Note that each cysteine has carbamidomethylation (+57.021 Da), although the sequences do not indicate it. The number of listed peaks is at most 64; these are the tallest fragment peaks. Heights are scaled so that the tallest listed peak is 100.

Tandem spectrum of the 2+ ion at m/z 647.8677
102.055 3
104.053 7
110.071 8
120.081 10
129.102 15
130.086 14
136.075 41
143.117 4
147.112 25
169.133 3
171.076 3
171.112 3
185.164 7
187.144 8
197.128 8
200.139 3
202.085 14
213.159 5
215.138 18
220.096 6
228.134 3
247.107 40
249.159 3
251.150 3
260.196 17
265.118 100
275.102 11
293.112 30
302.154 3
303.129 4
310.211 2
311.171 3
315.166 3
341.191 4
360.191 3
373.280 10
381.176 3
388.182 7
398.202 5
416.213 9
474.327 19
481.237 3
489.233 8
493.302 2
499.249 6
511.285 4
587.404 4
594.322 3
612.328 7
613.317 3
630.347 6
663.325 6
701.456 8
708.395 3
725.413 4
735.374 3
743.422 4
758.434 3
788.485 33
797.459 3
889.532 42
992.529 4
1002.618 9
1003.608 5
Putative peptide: EYLTSNITLLK
How sure: 99%
Close rivals: none
Modified residues: none | Elemental formula: C59H99N13O19 | Calculated monoisotopic mass: 1293.7180 Da | Precursor error: +2.2 ppm | Matched intensity: 68% | Cleavages seen: 8 of 10 | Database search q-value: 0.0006 | Observed mass: 1293.721 Da
Assigned peaks: a2 = 265.118 | y8 = 889.532 | imm Y = 136.075 | y7 = 788.485 | b2 = 293.112 | y1 = 147.112 | y4 = 474.327 | int LT = 215.138 | y2 = 260.196 | y1-H2O = 129.102 | y1-NH3 = 130.086 | b2-H2O = 275.102 | y3 = 373.280 | int LTSN = 416.213 | y9 = 1002.618 | int LT-CO = 187.144 | b4-H2O = 489.233 | y6 = 701.456 | int LT-H2O = 197.128 | b3-H2O = 388.182 | int TSN = 303.129 | int NI-CO = 200.139 | a1 = 102.055 | int SNI = 315.166 | int NI = 228.134 | y9-NH3²⁺ = 493.302

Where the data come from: The sample was digested using trypsin. Instrument = Q Exactive. The peak lists were processed by MaxQuant, which moves fragments of known charge to their 1+ m/z.